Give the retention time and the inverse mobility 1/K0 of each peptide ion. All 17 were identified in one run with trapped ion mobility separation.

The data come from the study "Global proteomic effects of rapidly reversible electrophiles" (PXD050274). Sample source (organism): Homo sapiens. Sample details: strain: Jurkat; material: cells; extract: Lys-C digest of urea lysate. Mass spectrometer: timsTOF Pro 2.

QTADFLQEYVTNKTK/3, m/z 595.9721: 33.0 min, 1/K0 0.865
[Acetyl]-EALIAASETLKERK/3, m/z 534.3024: 34.2 min, 1/K0 0.795
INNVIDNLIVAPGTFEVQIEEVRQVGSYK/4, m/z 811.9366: 48.9 min, 1/K0 0.990
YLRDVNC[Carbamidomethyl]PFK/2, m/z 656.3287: 25.4 min, 1/K0 0.939
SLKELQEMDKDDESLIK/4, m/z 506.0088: 30.5 min, 1/K0 0.807
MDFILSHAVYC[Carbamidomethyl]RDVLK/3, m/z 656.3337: 36.1 min, 1/K0 0.890
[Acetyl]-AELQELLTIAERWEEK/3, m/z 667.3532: 44.2 min, 1/K0 0.882
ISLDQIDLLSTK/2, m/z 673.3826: 41.0 min, 1/K0 0.954
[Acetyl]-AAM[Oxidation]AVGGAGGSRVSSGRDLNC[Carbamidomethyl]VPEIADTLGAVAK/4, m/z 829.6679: 39.0 min, 1/K0 1.041
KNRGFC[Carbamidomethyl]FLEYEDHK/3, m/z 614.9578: 27.0 min, 1/K0 0.833
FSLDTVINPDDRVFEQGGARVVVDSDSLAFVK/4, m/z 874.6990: 44.1 min, 1/K0 1.069
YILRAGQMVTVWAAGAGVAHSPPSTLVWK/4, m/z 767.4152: 42.3 min, 1/K0 1.010
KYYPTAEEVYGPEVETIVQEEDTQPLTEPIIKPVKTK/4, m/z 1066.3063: 40.2 min, 1/K0 1.133
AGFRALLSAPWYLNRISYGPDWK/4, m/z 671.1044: 44.5 min, 1/K0 0.892
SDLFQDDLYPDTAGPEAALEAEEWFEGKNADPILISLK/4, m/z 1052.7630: 53.8 min, 1/K0 1.132
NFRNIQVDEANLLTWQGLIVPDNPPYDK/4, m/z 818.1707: 46.6 min, 1/K0 0.992
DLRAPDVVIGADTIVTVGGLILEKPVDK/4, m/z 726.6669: 50.9 min, 1/K0 0.959